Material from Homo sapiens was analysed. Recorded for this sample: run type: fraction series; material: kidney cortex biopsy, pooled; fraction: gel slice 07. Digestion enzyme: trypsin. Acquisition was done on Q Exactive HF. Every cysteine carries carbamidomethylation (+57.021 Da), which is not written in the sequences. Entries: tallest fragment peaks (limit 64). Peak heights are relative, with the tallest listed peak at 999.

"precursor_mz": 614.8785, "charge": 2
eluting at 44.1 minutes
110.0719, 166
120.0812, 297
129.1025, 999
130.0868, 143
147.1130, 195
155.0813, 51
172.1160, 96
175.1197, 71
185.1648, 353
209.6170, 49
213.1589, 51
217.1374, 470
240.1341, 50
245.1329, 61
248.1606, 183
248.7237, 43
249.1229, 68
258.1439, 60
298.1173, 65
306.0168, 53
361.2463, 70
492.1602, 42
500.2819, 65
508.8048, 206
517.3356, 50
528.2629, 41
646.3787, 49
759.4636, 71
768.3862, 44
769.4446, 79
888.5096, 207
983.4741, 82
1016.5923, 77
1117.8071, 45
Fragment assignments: 147.1130: y1 +K | 248.1606: y2 +T | 361.2463: y3 +I | 517.3356: y5 +GV | 646.3787: y6 +E | 759.4636: y7 +L | 888.5096: y8 +E | 1016.5923: y9 +K | 508.8048: y9^2 | 213.1589: b2 +LV | 769.4446: b7 | 129.1025: y1-H2O | 130.0868: y1-NH3 | 185.1648: a2
Interpretation: LVKELEGVITK (99%)
Modifications: none
Calculated monoisotopic mass: 1227.7438 Da
Intensity explained: 59%
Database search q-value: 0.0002
Protein match: General vesicular transport factor p115 (USO1, O60763)
Protein positions: 616-626
Precursor neutral mass: 1227.742 Da